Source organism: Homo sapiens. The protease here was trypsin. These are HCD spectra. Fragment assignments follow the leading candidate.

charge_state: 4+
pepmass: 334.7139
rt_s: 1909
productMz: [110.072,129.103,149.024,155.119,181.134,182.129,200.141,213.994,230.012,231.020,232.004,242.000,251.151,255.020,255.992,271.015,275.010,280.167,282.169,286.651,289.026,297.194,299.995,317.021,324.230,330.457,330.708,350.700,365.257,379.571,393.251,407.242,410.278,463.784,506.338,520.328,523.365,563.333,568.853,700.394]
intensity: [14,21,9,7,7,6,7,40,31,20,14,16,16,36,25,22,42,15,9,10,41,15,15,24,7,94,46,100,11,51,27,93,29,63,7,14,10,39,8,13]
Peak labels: y4 563.333; y4²⁺ 282.169; y5 700.394; y5²⁺ 350.700; y6²⁺ 407.242; y7²⁺ 463.784; y8²⁺ 520.328; y9²⁺ 568.853; y9³⁺ 379.571; b2 200.141; b3 297.194; b4 410.278; b5 523.365; y1-H2O 129.103; b2-H2O 182.129; b3-NH3 280.167; b4-NH3 393.251; b5-NH3 506.338; parent-NH3⁴⁺ 330.457; internal LH 251.151; internal PLL 324.230; imm(H) 110.072; parent-NH3⁴⁺ M+1 330.708
Proposed sequence: KAPLLLHYRPK
Conf.: 0.99
Calculated monoisotopic mass: 1334.8187 Da
Matched intensity: 65%
Bonds covered: 6 of 10
From protein: Polycomb group RING finger protein 3 (PCGF3, Q3KNV8)
Protein positions: 228-238
Neutral mass: 1334.826 Da
Residues the ladder does not order: K1-A2, Y8-K11